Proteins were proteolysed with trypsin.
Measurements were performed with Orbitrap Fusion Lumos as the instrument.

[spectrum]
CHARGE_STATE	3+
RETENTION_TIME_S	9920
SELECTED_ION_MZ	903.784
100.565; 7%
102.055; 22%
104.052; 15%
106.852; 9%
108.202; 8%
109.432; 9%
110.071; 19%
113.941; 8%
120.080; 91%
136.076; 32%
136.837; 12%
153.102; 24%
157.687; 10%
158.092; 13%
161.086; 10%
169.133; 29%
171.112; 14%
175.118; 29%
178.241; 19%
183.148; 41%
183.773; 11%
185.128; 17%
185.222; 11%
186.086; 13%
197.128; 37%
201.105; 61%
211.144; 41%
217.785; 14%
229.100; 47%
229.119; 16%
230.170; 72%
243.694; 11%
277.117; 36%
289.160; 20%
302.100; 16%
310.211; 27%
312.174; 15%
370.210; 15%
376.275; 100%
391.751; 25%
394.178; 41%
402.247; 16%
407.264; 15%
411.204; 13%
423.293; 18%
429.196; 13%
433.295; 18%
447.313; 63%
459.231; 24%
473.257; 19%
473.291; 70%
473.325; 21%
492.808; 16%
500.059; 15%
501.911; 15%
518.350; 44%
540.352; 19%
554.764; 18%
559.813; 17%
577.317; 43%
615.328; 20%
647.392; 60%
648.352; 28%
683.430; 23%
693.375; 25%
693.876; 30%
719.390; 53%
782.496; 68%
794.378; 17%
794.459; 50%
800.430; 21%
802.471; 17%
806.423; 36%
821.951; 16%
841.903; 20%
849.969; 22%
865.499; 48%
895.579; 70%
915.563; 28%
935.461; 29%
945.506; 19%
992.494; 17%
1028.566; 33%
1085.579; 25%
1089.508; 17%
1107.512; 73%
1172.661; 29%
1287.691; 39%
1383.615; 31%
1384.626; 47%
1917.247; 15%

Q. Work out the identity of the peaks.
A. 376.275: y1 | 447.313: y2 | 518.350: y3 | 647.392: y4 | 794.459: y5 | 865.499: y6 | 1028.566: y7 | 1085.579: y8 | 577.317: b3 | 648.352: b4 | 719.390: b5 | 806.423: b6 | 935.461: b7 | 992.494: b8 | 1107.512: b9 | 1383.615: b11 | 1089.508: b9-H2O | 302.100: internal EGD | 102.055: imm E | 120.080: imm F | 136.076: imm Y | 230.170: cleaved tag | 1384.626: b11 M+1

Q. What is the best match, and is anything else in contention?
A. [TMT6plex]-AFEAASEGDFELQGYAFEAAK[TMT6plex]
How sure: very strong

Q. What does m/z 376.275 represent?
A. The signal at m/z 376.275 is annotated y1: the last residue (K), charge 1+.